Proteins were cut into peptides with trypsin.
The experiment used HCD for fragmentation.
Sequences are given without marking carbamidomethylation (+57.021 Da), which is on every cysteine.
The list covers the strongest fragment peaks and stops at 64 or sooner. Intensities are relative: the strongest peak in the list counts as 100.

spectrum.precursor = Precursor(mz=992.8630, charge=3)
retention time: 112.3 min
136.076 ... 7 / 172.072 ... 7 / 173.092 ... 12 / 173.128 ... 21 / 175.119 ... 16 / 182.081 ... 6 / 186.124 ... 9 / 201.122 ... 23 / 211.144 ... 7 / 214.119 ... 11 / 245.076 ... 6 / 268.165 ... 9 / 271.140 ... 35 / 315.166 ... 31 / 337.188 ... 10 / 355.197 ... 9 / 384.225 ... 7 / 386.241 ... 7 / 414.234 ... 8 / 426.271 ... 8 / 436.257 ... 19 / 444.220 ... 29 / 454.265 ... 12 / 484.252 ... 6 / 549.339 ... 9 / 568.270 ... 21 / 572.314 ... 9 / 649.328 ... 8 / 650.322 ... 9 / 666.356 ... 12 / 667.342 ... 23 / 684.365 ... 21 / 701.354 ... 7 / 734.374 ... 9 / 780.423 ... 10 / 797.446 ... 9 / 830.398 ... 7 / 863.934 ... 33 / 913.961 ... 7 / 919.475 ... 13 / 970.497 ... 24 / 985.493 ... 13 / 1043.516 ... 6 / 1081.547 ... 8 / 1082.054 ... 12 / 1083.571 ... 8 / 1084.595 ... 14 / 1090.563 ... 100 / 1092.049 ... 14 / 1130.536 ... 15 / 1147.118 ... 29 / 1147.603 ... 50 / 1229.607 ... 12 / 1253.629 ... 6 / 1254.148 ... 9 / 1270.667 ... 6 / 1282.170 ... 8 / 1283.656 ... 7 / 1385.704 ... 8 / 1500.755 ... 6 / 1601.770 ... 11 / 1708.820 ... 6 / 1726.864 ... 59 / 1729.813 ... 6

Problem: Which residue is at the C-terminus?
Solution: That is arginine (R).

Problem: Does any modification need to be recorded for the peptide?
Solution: Negative.

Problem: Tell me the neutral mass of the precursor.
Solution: The calculation (m/z − 1.00728) × 3 returns 2975.567 Da.

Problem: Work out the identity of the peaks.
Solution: {"175.119": "y1", "444.220": "y4", "572.314": "y5", "701.354": "y6", "830.398": "y7", "1043.516": "y9", "1130.536": "y10", "1229.607": "y11", "1500.755": "y14", "1726.864": "y16", "863.934": "y16 2+", "985.493": "y19 2+", "1090.563": "y21 2+", "1147.118": "y22 2+", "1282.170": "y25 2+", "201.122": "b2", "315.166": "b3", "414.234": "b4", "684.365": "b7", "797.446": "b8", "1708.820": "y16-H2O", "1081.547": "y21-H2O 2+", "1082.054": "y21-NH3 2+", "568.270": "b6-NH3", "666.356": "b7-H2O", "667.342": "b7-NH3", "780.423": "b8-NH3", "173.128": "a2", "386.241": "a4", "172.072": "internal GN", "186.124": "internal NV-CO", "211.144": "internal LP", "214.119": "internal NV", "268.165": "internal PLG", "271.140": "internal NVG", "337.188": "internal EKP-H2O", "355.197": "internal EKP", "384.225": "internal LNVG", "454.265": "internal PLGSV"}

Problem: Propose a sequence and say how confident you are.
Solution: SLNVGNVLPLGSVPEGTIVSNVEEKPGDR (confidence 99%)